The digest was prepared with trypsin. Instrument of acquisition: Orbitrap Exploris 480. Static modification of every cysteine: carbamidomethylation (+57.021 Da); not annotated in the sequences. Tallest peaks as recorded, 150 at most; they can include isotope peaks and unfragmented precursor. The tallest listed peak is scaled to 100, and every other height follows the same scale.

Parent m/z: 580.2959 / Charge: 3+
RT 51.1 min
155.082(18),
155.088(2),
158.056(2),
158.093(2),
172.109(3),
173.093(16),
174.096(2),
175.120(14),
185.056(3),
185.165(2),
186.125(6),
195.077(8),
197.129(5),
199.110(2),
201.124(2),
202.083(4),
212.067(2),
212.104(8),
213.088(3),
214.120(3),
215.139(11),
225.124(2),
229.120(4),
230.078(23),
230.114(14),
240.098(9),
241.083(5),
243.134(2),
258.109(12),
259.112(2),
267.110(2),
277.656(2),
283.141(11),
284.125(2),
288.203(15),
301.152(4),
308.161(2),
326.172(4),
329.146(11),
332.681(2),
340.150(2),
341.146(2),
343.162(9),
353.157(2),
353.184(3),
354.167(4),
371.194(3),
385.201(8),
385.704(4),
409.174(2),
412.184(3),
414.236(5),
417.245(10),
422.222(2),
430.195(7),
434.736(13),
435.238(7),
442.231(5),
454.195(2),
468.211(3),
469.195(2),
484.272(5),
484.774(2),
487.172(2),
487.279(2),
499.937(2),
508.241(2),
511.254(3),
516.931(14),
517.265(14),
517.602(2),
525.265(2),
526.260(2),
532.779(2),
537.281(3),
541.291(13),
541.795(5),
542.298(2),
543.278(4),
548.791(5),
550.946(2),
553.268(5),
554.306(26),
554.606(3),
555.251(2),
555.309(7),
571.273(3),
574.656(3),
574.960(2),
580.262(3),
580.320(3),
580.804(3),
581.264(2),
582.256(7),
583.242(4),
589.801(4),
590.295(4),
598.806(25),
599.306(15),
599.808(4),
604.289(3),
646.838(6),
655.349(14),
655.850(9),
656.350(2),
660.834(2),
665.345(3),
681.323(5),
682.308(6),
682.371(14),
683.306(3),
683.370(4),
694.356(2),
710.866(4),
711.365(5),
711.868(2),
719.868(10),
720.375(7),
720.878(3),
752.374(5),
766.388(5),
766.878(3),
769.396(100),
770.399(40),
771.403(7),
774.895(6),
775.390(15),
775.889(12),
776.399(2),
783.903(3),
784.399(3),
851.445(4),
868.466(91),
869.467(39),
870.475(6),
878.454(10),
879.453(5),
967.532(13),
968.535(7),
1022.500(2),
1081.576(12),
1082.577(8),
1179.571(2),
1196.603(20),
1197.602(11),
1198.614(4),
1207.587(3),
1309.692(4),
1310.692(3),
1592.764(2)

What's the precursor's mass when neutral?
(m/z − 1.00728) × 3 = 1737.866 Da.

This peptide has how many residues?
Its length is 15 residues.

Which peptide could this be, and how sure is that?
1. ATQEIN[+0.9840]NVVSQHELR, 99%

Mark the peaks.
b2-H2O (155.082); y1-NH3 (158.093); b2 (173.093); b2 isotope (174.096); y1 (175.120); internal NV-CO (186.125); internal IN[+0.9840]-CO (201.124); internal N[+0.9840]N-CO (202.083); internal TQ-H2O (212.104); internal NV (214.120); internal EI-CO (215.139); internal EI-H2O (225.124); internal IN[+0.9840] (229.120); internal N[+0.9840]N (230.078); internal TQ (230.114); internal QE-H2O (240.098); internal EI (243.134); internal QE (258.109); internal QE isotope (259.112); internal HE (267.110); y4++ (277.656); b3-H2O (283.141); b3-NH3 (284.125); y2 (288.203); b3 (301.152); internal N[+0.9840]NV (329.146); y5-H2O++ (332.681); internal IN[+0.9840]N (343.162); internal SQH (353.157); internal QEI-H2O (353.184); internal QEI (371.194); y6++ (385.201); y6++ isotope (385.704); b4-H2O (412.184); internal VVSQ (414.236); y3 (417.245); b4 (430.195); y7++ (434.736); y7++ isotope (435.238); internal IN[+0.9840]NV (442.231); y8++ (484.272); y8++ isotope (484.774); b5-H2O (525.265); y9-NH3++ (532.779); y4-NH3 (537.281); y9++ (541.291); y9++ isotope (541.795); y9++ 2nd isotope (542.298); b5 (543.278); y4 (554.306); y4 isotope (555.309); y10-H2O++ (589.801); y10-NH3++ (590.295); y10++ (598.806); y10++ isotope (599.306); y10++ 2nd isotope (599.808); y11-NH3++ (646.838); y11++ (655.349); y11++ isotope (655.850); y11++ 2nd isotope (656.350); y5-NH3 (665.345); y5 (682.371); y5 isotope (683.370); y12-H2O++ (710.866); y12-H2O++ isotope (711.365); y12-H2O++ 2nd isotope (711.868); y12++ (719.868); y12++ isotope (720.375); y12++ 2nd isotope (720.878); y6-NH3 (752.374); y6 (769.396); y6 isotope (770.399); y6 2nd isotope (771.403); y13-H2O++ (774.895); y13-NH3++ (775.390); y13-NH3++ isotope (775.889); y13++ (783.903); y13++ isotope (784.399); y7-NH3 (851.445); y7 (868.466); y7 isotope (869.467); y7 2nd isotope (870.475); y8 (967.532); y8 isotope (968.535); y9 (1081.576); y9 isotope (1082.577); y10-NH3 (1179.571); y10 (1196.603); y10 isotope (1197.602); y10 2nd isotope (1198.614); y11 (1309.692); y11 isotope (1310.692)